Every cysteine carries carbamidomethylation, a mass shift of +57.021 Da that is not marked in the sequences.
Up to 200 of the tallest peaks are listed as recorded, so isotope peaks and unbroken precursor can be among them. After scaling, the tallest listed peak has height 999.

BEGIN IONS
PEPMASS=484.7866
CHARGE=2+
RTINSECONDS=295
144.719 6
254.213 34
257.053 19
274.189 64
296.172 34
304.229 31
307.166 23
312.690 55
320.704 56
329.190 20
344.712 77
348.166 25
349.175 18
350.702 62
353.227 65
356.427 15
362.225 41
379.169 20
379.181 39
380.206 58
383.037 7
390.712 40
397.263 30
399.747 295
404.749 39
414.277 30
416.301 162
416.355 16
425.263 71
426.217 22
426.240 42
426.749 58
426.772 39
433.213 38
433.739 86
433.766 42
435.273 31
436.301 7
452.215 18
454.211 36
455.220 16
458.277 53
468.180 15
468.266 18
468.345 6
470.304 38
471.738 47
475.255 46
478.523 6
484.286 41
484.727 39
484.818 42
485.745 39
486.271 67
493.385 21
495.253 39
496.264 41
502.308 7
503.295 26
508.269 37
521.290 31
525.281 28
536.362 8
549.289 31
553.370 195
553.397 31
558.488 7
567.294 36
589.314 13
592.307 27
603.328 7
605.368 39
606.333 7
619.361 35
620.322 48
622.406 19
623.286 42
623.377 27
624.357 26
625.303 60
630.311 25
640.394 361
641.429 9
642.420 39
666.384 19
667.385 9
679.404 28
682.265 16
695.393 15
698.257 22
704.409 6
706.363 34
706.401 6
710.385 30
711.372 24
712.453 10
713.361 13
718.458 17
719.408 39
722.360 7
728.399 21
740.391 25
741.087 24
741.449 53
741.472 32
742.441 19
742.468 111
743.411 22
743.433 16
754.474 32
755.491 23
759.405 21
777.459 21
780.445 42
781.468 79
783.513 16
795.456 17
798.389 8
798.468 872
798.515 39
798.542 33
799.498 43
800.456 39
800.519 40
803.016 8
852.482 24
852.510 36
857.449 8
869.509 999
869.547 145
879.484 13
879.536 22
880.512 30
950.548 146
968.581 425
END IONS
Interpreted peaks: 416.301 y3, 553.370 y4, 640.394 y5, 320.704 y5++, 741.449 y6, 798.468 y7, 869.509 y8, 329.190 b4, 623.377 y5-NH3, 362.225 y6-H2O++, 780.445 y7-H2O, 852.482 y8-NH3, 426.749 y8-NH3++, 968.581 prec
Putative peptide: VAGTSHLKR, 0.99
PTMs: none
Formula: C41H73N15O12
Precursor mass error: +2.4 ppm
Backbone bonds with an ion: 6 of 8
Observed mass: 967.559 Da

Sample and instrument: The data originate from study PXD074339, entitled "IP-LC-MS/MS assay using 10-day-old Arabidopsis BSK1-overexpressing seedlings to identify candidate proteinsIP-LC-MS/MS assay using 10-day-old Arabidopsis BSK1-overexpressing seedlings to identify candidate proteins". In terms of species, the sample is from Arabidopsis thaliana. Enzyme used for proteolysis: trypsin. Peptides were fragmented with CID and the spectra were recorded on timsTOF Pro.